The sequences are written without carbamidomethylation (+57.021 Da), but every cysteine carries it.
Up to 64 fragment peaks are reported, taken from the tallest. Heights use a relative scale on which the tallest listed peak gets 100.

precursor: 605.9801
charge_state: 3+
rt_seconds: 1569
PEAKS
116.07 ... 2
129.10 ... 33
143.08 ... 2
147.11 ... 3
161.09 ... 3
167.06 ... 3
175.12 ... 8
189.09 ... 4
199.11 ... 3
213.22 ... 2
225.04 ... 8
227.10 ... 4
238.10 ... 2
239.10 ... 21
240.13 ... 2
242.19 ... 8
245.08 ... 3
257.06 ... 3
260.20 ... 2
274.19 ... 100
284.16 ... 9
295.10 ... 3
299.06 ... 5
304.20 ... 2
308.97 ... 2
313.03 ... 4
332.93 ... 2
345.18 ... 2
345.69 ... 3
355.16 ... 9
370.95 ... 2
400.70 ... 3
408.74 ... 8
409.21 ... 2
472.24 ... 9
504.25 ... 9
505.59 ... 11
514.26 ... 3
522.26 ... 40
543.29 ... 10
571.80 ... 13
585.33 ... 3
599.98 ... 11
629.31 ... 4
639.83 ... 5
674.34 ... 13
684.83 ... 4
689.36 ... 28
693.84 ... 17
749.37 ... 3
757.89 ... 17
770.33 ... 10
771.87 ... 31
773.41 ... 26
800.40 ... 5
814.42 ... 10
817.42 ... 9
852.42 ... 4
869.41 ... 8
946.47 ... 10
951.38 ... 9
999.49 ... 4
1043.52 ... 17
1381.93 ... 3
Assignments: y1 +R = 175.12; y2 +V = 274.19; y4 +DD = 504.25; y6 +GK = 689.36; y6++ = 345.18; y7 +Q = 817.42; y7++ = 409.21; y8 +E = 946.47; y9 +P = 1043.52; y9++ = 522.26; y10++ +V = 571.80; y11++ +D = 629.31; y12++ +E = 693.84; y13++ +K = 757.89; y13+++ = 505.59; y14++ +L = 814.42; y14+++ = 543.29; b2 +ST = 189.09; b6 = 674.34; b7 +V = 773.41; b9 +PE = 999.49; b14++ = 771.87; y7-NH3 = 800.40; y7-NH3++ = 400.70; y12-H2O++ = 684.83; y13-NH3++ = 749.37; b3-H2O = 284.16; a2 = 161.09; p-H2O+++ = 599.98; int. PE-CO = 199.11; int. PE = 227.10; int. LK = 242.19; int. ED = 245.08; int. PEQ = 355.16; int. KEDV = 472.24
Potential peptides: {"STLKEDVPEQGKDDVR": "99%"}
Modifications: none; Chemical formula: C75H126N22O30; Calculated monoisotopic mass: 1814.9010 Da; Explained intensity: 74%; Observed mass: 1814.918 Da; Residues whose order the peaks leave open: S1-T2, G11-K12

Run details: The analysed material came from Homo sapiens. The spectra were recorded with HCD fragmentation.